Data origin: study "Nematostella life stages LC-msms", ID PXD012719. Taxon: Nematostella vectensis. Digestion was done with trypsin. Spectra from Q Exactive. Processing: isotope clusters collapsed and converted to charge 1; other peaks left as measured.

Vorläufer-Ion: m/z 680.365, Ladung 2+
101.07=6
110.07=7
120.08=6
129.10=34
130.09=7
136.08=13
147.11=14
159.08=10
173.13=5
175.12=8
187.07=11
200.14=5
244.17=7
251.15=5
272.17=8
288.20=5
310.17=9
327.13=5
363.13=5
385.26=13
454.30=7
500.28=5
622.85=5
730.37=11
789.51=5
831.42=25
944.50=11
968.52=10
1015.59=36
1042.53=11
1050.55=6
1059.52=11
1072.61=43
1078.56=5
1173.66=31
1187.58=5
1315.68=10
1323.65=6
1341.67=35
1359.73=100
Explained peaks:
147.11,y1 +K
310.17,y2 +Y
1015.59,y8
1072.61,y9 +G
1173.66,y10 +T
622.85,y11²⁺ +A
187.07,b2 +DA
1050.55,b10
129.10,y1-H2O
130.09,y1-NH3
327.13,b4-H2O
159.08,a2
1359.73,parent
136.08,immonium Y
Assignment: DATGPELRPLYK (very high, 99%)
Modified residues: none | Theoretical neutral mass: 1358.7194 Da | Share of listed intensity explained: 58% | Backbone bonds with an ion: 6 of 11 | Organism: Nematostella vectensis | Residues whose order the peaks leave open: P5-L10